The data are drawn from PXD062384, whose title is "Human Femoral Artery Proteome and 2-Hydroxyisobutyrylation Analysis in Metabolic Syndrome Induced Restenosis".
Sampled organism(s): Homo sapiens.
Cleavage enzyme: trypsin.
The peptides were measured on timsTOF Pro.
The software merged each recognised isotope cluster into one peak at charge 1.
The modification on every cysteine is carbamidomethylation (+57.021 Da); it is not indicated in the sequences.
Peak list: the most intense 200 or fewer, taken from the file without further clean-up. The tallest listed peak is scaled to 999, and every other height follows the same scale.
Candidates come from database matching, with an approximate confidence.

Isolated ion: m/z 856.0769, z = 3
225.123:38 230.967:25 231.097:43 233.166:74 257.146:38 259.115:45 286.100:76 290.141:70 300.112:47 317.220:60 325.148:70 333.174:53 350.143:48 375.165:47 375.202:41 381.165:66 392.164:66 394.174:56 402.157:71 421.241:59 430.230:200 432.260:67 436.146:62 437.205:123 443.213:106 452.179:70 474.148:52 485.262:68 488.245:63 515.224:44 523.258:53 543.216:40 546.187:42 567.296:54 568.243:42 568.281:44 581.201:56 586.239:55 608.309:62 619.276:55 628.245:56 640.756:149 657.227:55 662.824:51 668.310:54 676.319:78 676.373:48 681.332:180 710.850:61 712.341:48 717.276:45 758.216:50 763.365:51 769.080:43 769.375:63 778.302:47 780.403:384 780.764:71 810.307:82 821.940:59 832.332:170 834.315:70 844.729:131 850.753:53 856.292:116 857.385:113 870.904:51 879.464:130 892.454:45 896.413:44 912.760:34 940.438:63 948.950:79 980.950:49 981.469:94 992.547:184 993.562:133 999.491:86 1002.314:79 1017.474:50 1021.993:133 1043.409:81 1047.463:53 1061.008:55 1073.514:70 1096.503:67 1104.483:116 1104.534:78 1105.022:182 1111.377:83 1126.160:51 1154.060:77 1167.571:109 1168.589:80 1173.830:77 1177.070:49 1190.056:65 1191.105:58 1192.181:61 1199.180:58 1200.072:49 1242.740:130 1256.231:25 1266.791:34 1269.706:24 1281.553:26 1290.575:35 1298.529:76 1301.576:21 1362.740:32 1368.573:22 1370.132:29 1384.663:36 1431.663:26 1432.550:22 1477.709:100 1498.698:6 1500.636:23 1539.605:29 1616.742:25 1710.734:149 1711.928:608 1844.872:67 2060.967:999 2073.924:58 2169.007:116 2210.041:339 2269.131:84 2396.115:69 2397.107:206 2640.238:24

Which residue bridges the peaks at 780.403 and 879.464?
Difference 99.061, in line with valine (V) (residue mass 99.068).

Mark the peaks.
333.174 y3+, 430.230 y4+, 567.296 y5+, 681.332 y6+, 780.403 y7+, 879.464 y8+, 992.547 y9+, 1844.872 y16+, 2060.967 y18+, 1104.534 y19++, 2396.115 y21+, 1298.529 b12+, 763.365 y7-NH3+, 1021.993 y18-H2O++, 1190.056 y21-NH3++, 488.245 b5-H2O+, 437.205 internal STFT, 474.148 internal DEDN

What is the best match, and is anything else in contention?
#1 GISTFTDEDNAM[Oxidation]YLLVVNHPDAK (confident)

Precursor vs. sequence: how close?
The mass error is +1.2 ppm, as the calculated m/z is 856.0758.

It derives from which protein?
Serum paraoxonase/arylesterase 1 (PON1, P27169), residues 116 to 138.

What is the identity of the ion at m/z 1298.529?
mz=1298.529; ion=b12+; description=the first 12 residues (GISTFTDEDNAM), charge 1+

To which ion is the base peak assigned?
m/z 2060.967 corresponds to y18+, i.e. the last 18 residues (TDEDNAMYLLVVNHPDAK), charge 1+.